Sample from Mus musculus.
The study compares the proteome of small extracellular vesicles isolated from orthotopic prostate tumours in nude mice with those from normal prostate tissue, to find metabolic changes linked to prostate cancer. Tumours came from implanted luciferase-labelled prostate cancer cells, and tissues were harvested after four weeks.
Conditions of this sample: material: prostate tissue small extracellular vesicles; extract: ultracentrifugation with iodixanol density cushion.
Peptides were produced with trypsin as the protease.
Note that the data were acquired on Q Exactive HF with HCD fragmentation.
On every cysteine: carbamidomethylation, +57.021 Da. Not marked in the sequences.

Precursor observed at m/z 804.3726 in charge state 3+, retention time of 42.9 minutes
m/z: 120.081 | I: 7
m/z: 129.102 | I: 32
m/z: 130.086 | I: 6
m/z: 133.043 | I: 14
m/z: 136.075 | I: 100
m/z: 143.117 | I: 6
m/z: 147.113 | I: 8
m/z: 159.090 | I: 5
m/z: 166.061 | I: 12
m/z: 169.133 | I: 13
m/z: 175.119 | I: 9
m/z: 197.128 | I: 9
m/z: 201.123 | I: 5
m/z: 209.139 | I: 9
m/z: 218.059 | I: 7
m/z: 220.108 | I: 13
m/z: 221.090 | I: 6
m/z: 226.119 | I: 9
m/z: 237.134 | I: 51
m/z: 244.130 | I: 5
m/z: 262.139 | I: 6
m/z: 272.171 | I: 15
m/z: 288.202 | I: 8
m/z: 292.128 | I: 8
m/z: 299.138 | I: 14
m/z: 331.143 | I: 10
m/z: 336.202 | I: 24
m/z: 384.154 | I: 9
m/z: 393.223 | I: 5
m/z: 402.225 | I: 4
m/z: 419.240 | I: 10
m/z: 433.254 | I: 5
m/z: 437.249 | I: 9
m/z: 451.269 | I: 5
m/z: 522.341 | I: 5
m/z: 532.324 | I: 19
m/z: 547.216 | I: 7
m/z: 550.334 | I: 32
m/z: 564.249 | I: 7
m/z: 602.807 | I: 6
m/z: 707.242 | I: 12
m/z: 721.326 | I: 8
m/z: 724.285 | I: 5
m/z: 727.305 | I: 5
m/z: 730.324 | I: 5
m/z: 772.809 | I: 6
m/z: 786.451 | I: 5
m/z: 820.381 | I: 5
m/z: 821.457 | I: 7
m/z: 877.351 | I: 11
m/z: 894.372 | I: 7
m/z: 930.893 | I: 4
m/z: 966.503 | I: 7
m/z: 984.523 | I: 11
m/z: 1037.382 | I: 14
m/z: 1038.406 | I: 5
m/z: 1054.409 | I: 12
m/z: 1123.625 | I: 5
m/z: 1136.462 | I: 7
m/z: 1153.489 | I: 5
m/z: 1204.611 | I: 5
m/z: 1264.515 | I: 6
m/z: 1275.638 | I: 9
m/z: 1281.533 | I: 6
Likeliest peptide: no reliable match
Measured neutral mass: 2410.096 Da